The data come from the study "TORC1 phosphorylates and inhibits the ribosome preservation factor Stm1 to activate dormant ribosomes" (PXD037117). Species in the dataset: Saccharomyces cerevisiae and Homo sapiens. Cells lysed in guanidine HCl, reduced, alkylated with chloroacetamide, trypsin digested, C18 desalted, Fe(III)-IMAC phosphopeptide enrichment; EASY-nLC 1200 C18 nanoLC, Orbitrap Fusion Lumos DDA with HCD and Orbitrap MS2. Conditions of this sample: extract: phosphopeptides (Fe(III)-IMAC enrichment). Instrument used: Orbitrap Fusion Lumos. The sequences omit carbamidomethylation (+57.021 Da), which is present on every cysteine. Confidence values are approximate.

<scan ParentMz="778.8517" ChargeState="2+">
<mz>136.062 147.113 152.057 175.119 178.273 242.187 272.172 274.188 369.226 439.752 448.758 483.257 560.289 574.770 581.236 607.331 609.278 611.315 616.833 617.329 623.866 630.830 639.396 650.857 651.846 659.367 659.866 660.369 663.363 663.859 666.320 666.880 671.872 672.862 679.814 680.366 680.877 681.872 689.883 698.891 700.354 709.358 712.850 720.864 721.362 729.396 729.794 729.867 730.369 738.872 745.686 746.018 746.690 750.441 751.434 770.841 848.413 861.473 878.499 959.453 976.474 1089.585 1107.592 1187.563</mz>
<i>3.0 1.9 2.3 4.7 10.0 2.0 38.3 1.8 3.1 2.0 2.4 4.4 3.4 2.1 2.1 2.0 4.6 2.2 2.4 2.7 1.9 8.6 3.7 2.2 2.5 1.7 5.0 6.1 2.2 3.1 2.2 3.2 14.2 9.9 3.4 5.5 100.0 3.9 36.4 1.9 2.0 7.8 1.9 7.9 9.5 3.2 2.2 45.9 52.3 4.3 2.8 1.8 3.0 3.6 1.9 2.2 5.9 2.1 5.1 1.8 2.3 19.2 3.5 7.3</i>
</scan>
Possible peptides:
* KLS(ph)GDQPAART(ph)PR: 0.99
Mods: phosphorylation on S3 and phosphorylation on T11 | Formula: C58H103N21O25P2 | Calculated mass: 1555.6909 Da | Precursor mass error: -1.3 ppm | Share of listed intensity explained: 36% | Observed mass: 1555.689 Da | Order not shown by the fragments: K1-L2, G4-D5, P7-T11
Fragment assignments:
y1 +R 175.12
y2 +P 272.17
y7 848.41
y8 +Q 976.47
y10++ +GD 574.77
b2 +KL 242.19
b5 +S(ph)GD 581.24
y7-H3PO4 750.44
y8-H3PO4 878.50
y8-NH3 959.45
y8-H3PO4++ 439.75
b5-H3PO4 483.26
b6-H3PO4 611.32
b11-H3PO4 1187.56
precursor-H3PO4++ 729.87
precursor-H3PO4++ isotope 730.37
y7-H3PO4 isotope 751.43